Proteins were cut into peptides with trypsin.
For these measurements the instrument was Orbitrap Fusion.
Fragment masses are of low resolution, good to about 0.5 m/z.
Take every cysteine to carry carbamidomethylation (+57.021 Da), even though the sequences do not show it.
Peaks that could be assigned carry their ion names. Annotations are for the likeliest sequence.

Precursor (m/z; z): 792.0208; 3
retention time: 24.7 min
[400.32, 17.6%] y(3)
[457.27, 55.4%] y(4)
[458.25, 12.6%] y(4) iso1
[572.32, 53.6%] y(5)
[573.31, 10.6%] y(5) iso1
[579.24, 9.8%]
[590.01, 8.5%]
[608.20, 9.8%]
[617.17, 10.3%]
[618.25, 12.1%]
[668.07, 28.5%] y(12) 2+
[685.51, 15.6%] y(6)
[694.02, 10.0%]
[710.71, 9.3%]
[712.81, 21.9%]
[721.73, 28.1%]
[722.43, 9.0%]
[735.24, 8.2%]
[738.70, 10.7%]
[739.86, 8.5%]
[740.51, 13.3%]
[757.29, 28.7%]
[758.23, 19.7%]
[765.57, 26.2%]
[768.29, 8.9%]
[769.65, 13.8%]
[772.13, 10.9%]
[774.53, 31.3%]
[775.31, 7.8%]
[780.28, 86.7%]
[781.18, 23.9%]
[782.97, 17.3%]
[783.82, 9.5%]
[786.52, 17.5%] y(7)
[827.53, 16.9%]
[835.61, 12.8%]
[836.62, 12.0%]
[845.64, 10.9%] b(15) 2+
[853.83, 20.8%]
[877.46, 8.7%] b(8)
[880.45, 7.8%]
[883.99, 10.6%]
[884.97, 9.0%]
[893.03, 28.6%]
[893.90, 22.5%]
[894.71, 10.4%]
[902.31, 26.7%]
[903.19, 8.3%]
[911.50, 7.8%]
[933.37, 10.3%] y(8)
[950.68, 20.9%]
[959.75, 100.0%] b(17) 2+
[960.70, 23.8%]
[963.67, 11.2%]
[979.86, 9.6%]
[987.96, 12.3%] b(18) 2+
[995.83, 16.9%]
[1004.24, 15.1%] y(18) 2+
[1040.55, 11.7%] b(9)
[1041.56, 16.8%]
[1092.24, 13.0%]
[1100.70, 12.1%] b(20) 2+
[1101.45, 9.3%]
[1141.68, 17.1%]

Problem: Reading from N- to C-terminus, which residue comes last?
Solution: Arginine, i.e. R.

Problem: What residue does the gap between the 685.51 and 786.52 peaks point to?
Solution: The peaks are 101.01 apart, matching threonine (T) with residue mass 101.05.

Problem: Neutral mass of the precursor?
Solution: Take the m/z, subtract 1.00728, multiply what remains by 3, and you get 2373.041 Da.

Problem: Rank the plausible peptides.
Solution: GYM(+15.99)TTVHAYTGDQM(+15.99)TLDGPQR (99%)

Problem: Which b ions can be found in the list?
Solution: b8, b9, b15, b17, b18 and b20.